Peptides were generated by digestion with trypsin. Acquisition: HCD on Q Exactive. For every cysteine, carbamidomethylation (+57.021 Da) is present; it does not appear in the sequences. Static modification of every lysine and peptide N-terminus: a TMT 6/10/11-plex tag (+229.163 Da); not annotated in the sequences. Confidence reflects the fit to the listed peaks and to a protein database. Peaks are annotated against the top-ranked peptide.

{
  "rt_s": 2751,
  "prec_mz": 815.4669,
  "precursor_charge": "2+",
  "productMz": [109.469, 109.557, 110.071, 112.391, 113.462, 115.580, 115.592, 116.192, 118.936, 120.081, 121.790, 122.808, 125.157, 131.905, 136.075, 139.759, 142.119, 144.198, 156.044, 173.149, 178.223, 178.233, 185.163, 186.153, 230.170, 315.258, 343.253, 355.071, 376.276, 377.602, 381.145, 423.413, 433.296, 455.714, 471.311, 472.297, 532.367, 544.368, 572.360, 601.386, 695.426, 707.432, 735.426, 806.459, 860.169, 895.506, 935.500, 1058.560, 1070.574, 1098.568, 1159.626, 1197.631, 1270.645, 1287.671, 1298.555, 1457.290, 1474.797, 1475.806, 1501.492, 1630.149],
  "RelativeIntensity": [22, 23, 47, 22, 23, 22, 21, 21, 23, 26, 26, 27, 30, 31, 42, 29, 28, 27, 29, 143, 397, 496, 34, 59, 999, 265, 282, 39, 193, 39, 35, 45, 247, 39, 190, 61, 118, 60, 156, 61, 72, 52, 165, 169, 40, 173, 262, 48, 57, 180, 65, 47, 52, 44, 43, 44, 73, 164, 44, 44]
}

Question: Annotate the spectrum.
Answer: 376.276 [y1 +K] | 433.296 [y2 +G] | 532.367 [y3 +V] | 695.426 [y4 +Y] | 895.506 [y6 +AE] | 1058.560 [y7 +Y] | 1159.626 [y8 +T] | 1287.671 [y9 +Q] | 343.253 [b1 +I] | 471.311 [b2 +Q] | 572.360 [b3 +T] | 735.426 [b4 +Y] | 806.459 [b5 +A] | 935.500 [b6 +E] | 1098.568 [b7 +Y] | 1197.631 [b8 +V] | 1270.645 [y9-NH3] | 315.258 [a1] | 544.368 [a3] | 1070.574 [a7] | 136.075 [immonium Y] | 230.170 [cleaved tag]

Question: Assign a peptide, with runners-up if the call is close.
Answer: IQTYAEYVGK
Reliability: 99%
Lower-ranked matches: none in contention